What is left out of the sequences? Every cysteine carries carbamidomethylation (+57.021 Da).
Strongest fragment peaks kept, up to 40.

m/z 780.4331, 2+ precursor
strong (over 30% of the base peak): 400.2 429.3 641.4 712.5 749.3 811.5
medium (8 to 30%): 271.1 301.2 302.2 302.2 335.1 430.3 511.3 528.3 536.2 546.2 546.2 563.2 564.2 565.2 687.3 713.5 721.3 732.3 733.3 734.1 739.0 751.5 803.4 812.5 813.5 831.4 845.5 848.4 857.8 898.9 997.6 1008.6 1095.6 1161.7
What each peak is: y3 301.2, y4 429.3, y5 528.3, y6 641.4, y7 712.5, y8 811.5, y9 997.6, b3 271.1, b4 400.2, b5 563.2, b6 749.3, b7 848.4, y5-NH3 511.3, b5-NH3 546.2, b6-NH3 732.3, b7-NH3 831.4, a6 721.3, y7 isotope 713.5, y8 isotope 812.5
Leading candidate: GNVEYWVAIVKPGK [confident]
Chemical formula: C74H114N18O19 | Mass error: +0.6 ppm | Cleavages seen: 9 of 13 | Protein: Large ribosomal subunit protein uL16c (rpl16, P21512)

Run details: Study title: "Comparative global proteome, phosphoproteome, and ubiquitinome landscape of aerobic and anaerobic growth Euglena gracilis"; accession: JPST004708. The sample was taken from Euglena gracilis. Euglena gracilis cells were grown aerobically in nitrogen-free medium and then shifted to sealed, dark, non-shaken anaerobic incubation for 2 days, to study metabolic adaptation to anoxia. Global proteome, phosphoproteome and ubiquitome were profiled with three biological replicates per condition; these runs are the ubiquitinome (K-GG enriched) set. Conditions of this sample: strain: NIES-48; material: cells; treatment: anaerobic (sealed, dark, no shaking, 2 days); medium: nitrogen-free modified Cramer-Myers medium pH 3.5; extract: K-epsilon-GG ubiquitin remnant peptide enrichment; method: timsTOF HT, 60 min gradient, DDA. Digestion protease: trypsin. Fragment tolerance: 0.5 m/z.